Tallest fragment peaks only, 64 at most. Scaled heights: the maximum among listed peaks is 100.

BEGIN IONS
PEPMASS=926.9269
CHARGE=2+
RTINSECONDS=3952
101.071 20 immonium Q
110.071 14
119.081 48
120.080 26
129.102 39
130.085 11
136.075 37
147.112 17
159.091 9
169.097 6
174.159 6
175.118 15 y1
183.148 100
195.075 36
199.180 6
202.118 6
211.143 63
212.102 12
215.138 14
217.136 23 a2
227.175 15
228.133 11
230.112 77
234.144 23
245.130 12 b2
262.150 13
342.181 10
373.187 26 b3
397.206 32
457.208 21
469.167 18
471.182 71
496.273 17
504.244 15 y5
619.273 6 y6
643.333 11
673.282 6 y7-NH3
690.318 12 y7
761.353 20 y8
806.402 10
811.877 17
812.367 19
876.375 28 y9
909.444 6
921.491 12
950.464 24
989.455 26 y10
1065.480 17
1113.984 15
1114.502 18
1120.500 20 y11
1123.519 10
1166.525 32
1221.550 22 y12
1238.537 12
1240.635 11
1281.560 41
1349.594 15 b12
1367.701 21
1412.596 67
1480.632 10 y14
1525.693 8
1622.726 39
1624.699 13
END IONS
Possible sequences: {"MIQMQTMLDAADNSGAR": 0.90}
Theoretical neutral mass: 1851.8277 Da
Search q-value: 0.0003
Source protein: Large ribosomal subunit protein uL14 (rplN, Q9KNZ4)
Species: Vibrio cholerae
Measured neutral mass: 1851.839 Da
Residues the ladder does not order: M1-I2, M4-Q5, N13-A16

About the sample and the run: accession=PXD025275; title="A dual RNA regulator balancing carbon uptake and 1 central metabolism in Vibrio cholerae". organism=Vibrio cholerae O1 biovar El Tor str. N16961. Anti-FLAG co-immunoprecipitation from mid-log LB cultures; SP3 cleanup, reduction, alkylation, trypsin digestion; nanoLC on Acclaim PepMap C18 (50 cm) coupled to Q Exactive Plus; Proteome Discoverer SequestHT search. The sample: material: cell lysate immunoprecipitate; genotype: wild type with SPA-tagged vcdP over-expression plasmid; treatment: anti-FLAG pull-down; medium: LB; time: mid-log phase. Proteolytic enzyme: trypsin. Acquired on Q Exactive Plus with HCD.